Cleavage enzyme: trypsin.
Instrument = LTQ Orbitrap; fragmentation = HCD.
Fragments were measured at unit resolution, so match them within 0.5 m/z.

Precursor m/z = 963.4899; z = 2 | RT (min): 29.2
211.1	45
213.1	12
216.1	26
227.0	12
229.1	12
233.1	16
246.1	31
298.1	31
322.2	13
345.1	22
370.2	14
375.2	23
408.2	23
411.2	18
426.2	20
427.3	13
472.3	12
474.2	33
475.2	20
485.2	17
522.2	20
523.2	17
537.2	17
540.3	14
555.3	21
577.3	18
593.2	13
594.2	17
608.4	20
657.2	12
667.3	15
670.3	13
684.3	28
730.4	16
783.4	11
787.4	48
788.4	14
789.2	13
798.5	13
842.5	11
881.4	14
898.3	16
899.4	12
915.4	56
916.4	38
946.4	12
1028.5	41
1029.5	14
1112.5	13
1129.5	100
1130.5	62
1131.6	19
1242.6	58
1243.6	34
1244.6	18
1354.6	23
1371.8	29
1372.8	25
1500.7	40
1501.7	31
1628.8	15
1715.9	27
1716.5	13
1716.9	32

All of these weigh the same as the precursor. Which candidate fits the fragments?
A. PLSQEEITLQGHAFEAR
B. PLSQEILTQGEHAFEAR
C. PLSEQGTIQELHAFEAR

The answer is A. How many b and y ions does each candidate match? 21 for A, 17 for B and 14 for C.

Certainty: high, 99%
Assignments:
b2: 211.1
y2-NH3: 229.1
y2: 246.1
b3: 298.1
y3: 375.2
b4-H2O: 408.2
b4: 426.2
y4: 522.2
b5-H2O: 537.2
b5: 555.3
y5: 593.2
b6-NH3: 667.3
b6: 684.3
y6: 730.4
y7: 787.4
y7 isotope: 788.4
b8-NH3: 881.4
b8: 898.3
b8 isotope: 899.4
y8: 915.4
y8 isotope: 916.4
y9: 1028.5
y9 isotope: 1029.5
y10-NH3: 1112.5
y10: 1129.5
y10 isotope: 1130.5
y11: 1242.6
y11 isotope: 1243.6
y12-NH3: 1354.6
y12: 1371.8
y12 isotope: 1372.8
y13: 1500.7
y13 isotope: 1501.7
y14: 1628.8
y15: 1715.9